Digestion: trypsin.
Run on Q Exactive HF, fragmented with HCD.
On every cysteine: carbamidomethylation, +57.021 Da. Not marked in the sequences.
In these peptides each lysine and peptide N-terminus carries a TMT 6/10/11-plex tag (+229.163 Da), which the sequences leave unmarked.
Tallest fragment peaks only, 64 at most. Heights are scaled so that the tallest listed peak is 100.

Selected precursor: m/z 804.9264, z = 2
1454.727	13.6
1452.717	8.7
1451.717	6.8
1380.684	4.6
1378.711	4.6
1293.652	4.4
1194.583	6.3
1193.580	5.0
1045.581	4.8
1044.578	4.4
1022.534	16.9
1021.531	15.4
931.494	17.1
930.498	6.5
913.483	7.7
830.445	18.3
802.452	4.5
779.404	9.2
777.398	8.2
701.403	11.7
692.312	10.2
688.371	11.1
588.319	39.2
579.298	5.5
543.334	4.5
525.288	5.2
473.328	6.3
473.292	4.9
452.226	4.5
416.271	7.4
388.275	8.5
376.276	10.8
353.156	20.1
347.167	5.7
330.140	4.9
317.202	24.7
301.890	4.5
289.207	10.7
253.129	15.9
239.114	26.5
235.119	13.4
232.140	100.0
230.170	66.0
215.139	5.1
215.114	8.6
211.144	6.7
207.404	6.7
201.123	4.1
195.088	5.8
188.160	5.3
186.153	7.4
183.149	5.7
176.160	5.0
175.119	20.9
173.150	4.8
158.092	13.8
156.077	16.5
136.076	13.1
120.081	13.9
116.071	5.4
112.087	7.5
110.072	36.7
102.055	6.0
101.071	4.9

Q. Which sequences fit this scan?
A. SVGDLETLAFDGR (high)

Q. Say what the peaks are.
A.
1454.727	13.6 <?>
1452.717	8.7 <?>
1451.717	6.8 <?>
1380.684	4.6 <?>
1378.711	4.6 <?>
1293.652	4.4 <?>
1194.583	6.3 <y11 M+1>
1193.580	5.0 <y11>
1045.581	4.8 <b8 M+1>
1044.578	4.4 <b8>
1022.534	16.9 <y9 M+1>
1021.531	15.4 <y9>
931.494	17.1 <b7>
930.498	6.5 <?>
913.483	7.7 <b7-H2O>
830.445	18.3 <b6>
802.452	4.5 <a6>
779.404	9.2 <y7>
777.398	8.2 <?>
701.403	11.7 <b5>
692.312	10.2 <?>
688.371	11.1 <?>
588.319	39.2 <b4>
579.298	5.5 <?>
543.334	4.5 <?>
525.288	5.2 <?>
473.328	6.3 <?>
473.292	4.9 <b3>
452.226	4.5 <?>
416.271	7.4 <b2>
388.275	8.5 <a2>
376.276	10.8 <?>
353.156	20.1 <?>
347.167	5.7 <y3>
330.140	4.9 <y3-NH3>
317.202	24.7 <b1>
301.890	4.5 <?>
289.207	10.7 <a1>
253.129	15.9 <?>
239.114	26.5 <?>
235.119	13.4 <?>
232.140	100.0 <y2>
230.170	66.0 <tag ion>
215.139	5.1 <int TL>
215.114	8.6 <y2-NH3>
211.144	6.7 <?>
207.404	6.7 <?>
201.123	4.1 <?>
195.088	5.8 <?>
188.160	5.3 <?>
186.153	7.4 <?>
183.149	5.7 <?>
176.160	5.0 <?>
175.119	20.9 <y1>
173.150	4.8 <?>
158.092	13.8 <y1-NH3>
156.077	16.5 <?>
136.076	13.1 <?>
120.081	13.9 <immonium F>
116.071	5.4 <?>
112.087	7.5 <immonium R-NH3>
110.072	36.7 <?>
102.055	6.0 <immonium E>
101.071	4.9 <?>

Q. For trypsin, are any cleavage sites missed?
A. The peptide contains none.